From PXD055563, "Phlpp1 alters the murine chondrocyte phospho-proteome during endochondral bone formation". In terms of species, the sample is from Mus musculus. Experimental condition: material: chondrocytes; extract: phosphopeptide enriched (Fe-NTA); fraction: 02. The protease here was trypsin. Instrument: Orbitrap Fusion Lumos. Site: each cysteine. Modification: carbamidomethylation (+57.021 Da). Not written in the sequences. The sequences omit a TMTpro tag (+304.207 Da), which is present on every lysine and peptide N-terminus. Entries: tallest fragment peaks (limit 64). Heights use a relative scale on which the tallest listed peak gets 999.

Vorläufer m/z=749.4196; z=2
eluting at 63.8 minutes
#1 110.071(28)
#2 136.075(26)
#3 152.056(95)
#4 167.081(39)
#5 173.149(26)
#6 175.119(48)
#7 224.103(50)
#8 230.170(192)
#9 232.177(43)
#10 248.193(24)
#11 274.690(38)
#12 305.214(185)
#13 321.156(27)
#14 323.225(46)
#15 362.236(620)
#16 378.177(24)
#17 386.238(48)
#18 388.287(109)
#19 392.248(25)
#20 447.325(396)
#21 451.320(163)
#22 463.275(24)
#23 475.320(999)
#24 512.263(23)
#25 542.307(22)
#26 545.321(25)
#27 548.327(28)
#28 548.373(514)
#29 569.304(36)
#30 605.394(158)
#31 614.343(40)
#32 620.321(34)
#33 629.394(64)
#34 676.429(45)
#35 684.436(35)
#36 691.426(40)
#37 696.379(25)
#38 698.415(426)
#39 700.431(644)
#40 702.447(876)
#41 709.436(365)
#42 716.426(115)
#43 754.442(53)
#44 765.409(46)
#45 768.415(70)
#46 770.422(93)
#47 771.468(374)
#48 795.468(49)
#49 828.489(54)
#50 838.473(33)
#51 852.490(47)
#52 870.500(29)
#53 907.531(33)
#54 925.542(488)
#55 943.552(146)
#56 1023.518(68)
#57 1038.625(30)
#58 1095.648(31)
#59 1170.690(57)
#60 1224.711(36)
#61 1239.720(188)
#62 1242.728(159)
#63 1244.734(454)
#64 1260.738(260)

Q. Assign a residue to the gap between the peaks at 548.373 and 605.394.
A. Here the gap is 57.021, a match for glycine (G) with its residue mass of 57.021.

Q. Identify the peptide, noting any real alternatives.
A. GIPGS[+79.9663]PGPK, high

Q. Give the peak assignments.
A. b2+ (475.320), y4+ (702.447), precursor-H3PO4++ (700.431), b1+ (362.236), y2+ (548.373), y7-H3PO4+ (925.542), b5-H3PO4+ (698.415), a2+ (447.325), y5-H3PO4+ (771.468), tag ion (305.214), y1+ (451.320), y3+ (605.394), y7+ (1023.518), b4+ (629.394), y6-H3PO4+ (828.489), b6-H3PO4+ (795.468), y5-H3PO4++ (386.238), b7-H3PO4+ (852.490), y4-H2O+ (684.436), y8-H3PO4+ (1038.625), y7-H3PO4++ (463.275), y7++ (512.263)

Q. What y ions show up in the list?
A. y1, y2, y3, y4 and y7.

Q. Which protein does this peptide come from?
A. Collagen alpha-1(IX) chain (Col9a1, Q05722), residues 526 to 534.

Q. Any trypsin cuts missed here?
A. No missed sites.